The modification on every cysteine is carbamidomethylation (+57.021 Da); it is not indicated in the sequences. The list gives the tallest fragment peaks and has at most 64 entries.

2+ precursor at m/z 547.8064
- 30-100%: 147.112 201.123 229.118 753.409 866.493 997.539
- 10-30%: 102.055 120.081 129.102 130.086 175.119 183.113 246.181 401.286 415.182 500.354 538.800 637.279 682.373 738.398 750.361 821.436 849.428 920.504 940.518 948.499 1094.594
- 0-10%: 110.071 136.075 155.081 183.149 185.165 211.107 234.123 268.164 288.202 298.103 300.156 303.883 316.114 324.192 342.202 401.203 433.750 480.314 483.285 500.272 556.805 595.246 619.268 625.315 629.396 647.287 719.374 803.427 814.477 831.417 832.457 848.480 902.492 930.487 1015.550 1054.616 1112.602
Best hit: EVLASDLVVK with a sodium ion in place of a proton (+21.982 Da); the site is not settled - 90%
Annotation:
y1 147.112
y2 246.181
y6 682.373
y7 753.409
y8 866.493
y8(2+) 433.750
y9(2+) 483.285
b2 229.118
b3 342.202
b5 500.272
b6 637.279
b7 750.361
b8 849.428
b9 948.499
y1-18 129.102
y1-17 130.086
y8-18 848.480
b2-18 211.107
b3-18 324.192
b6-18 619.268
b8-18 831.417
b9-18 930.487
a1 102.055
a2 201.123
a8 821.436
a9 920.504
prec-18(2+) 538.800

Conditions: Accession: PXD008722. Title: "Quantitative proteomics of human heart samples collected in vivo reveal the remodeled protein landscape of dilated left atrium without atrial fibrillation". The specimen is from Homo sapiens. Sample details: material: right atrium biopsy; clinical group: mitral valve regurgitation; fraction: 2. Proteolysis was carried out with trypsin. Acquisition details: instrument Q Exactive, fragmentation HCD.